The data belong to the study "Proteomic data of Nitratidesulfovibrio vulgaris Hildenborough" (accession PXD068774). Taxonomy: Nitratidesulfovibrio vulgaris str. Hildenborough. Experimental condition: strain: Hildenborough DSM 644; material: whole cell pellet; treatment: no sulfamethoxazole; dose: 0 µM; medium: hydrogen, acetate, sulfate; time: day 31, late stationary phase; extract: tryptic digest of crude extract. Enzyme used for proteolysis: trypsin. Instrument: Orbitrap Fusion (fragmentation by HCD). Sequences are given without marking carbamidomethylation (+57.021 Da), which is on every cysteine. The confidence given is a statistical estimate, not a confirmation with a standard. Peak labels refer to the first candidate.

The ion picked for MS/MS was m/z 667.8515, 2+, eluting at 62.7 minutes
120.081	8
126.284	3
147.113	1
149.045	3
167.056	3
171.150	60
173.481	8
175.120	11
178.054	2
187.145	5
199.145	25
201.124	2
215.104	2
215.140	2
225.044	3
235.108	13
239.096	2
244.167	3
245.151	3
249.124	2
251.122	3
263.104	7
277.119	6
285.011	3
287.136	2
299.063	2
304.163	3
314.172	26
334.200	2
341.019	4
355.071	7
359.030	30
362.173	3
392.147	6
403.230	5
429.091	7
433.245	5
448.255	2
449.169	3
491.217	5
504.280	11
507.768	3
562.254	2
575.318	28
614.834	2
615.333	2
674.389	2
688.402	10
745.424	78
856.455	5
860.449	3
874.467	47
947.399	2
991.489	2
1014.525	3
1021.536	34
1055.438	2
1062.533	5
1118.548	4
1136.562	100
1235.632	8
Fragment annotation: 120.081 immonium F, 171.150 a2, 175.120 y1, 199.145 b2, 201.124 TV internal, 215.104 VD internal, 235.108 DF-CO internal, 249.124 FE-CO internal, 263.104 DF internal, 277.119 FE internal, 287.136 y2-NH3, 304.163 y2, 314.172 b3, 362.173 VDF internal, 392.147 DFE internal, 403.230 y3, 449.169 DFEG internal, 491.217 VDFE internal, 504.280 y4, 575.318 y5, 688.402 y6, 745.424 y7, 856.455 y8-H2O, 874.467 y8, 1021.536 y9, 1118.548 y10-H2O, 1136.562 y10, 1235.632 y11
Proposed sequence: VVDFEGLATVER
Match confidence: 99%
Formula: C59H95N15O20
Explained intensity: 80%
Cleavages seen: 11 of 11
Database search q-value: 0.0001
Taxon: Nitratidesulfovibrio vulgaris
Neutral mass: 1333.688 Da